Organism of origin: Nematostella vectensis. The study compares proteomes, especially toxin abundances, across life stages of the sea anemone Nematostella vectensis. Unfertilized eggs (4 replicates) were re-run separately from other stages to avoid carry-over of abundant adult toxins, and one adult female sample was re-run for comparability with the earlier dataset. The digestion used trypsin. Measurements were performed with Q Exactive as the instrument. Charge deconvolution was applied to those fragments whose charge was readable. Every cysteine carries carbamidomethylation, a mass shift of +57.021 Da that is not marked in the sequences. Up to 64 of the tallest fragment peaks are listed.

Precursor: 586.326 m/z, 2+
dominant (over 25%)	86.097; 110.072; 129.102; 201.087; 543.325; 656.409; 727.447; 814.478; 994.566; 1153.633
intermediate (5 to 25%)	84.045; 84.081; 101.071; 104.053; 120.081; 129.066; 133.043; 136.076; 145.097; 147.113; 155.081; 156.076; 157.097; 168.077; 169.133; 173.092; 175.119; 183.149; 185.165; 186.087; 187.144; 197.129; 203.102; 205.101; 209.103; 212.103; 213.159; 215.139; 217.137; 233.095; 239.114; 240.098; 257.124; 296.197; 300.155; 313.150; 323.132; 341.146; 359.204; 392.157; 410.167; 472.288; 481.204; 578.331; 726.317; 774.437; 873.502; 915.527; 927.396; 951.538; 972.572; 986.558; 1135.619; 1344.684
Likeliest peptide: QGATSAIALRPS [near certain]
Elemental formula: C49H86N16O17
Matched intensity: 45%
From protein: Uncharacterized protein (NEMVEDRAFT_v1g238064, A7RGF1)
Organism: Nematostella vectensis
Precursor neutral mass: 1170.637 Da
Residues the ladder does not order: Q1-G2, P11-S12
Marked peaks: 84.045 immonium Q-NH3, 86.097 immonium L/I, 101.071 a(1), 129.066 GA internal, 145.097 AT-CO internal, 155.081 AT-H2O internal, 168.077 b(2)-H2O, 173.092 AT internal, 186.087 b(2), 203.102 y(2), 239.114 b(3)-H2O, 240.098 b(3)-NH3, 257.124 b(3), 341.146 b(4)-NH3, 359.204 y(3), 472.288 y(4), 543.325 y(5), 656.409 y(6), 727.447 y(7), 814.478 y(8), 915.527 y(9), 951.538 b(10)-H2O, 986.558 y(10)